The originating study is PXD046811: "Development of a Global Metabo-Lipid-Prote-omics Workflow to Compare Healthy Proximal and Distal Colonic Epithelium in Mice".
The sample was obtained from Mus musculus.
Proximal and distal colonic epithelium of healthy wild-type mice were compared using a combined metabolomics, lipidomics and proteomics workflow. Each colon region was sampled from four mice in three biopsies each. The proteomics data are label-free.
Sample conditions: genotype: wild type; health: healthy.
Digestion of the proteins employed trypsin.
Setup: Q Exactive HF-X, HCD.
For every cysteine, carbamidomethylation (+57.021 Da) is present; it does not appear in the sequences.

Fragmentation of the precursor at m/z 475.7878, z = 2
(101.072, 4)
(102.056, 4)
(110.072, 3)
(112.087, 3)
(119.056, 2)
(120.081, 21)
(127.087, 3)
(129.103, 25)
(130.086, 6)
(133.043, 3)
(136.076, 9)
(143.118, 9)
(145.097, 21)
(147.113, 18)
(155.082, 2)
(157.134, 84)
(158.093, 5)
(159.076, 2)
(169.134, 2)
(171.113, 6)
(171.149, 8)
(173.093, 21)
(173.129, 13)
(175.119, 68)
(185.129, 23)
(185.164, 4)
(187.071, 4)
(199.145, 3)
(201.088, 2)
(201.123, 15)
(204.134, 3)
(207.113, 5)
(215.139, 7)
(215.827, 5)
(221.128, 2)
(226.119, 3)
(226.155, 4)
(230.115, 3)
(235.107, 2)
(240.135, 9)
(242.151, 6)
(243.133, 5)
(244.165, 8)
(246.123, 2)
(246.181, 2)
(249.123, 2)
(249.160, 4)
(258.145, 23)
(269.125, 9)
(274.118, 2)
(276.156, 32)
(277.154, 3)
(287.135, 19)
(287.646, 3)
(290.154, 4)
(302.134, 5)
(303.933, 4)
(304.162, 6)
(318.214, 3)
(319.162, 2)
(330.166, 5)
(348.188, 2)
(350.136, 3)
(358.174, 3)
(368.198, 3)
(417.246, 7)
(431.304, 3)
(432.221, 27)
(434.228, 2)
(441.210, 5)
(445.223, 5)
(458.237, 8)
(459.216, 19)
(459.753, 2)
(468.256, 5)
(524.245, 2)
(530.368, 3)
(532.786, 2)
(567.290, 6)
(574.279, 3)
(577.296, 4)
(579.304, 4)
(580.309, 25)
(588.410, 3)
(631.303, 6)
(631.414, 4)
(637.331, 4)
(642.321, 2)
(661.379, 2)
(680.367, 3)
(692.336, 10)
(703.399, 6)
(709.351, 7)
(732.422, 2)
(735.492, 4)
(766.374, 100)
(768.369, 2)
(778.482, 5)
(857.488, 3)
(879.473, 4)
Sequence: TAFTVIK(carb)K, probability 40%
Precursor neutral mass: 949.561 Da
Peak annotations:
120.081 → immonium F
129.103 → y(1)-H2O
130.086 → y(1)-NH3
145.097 → a(2)
147.113 → y(1)
155.082 → b(2)-H2O
173.093 → b(2)
318.214 → y(2)
431.304 → y(3)
530.368 → y(4)
631.414 → y(5)
778.482 → y(6)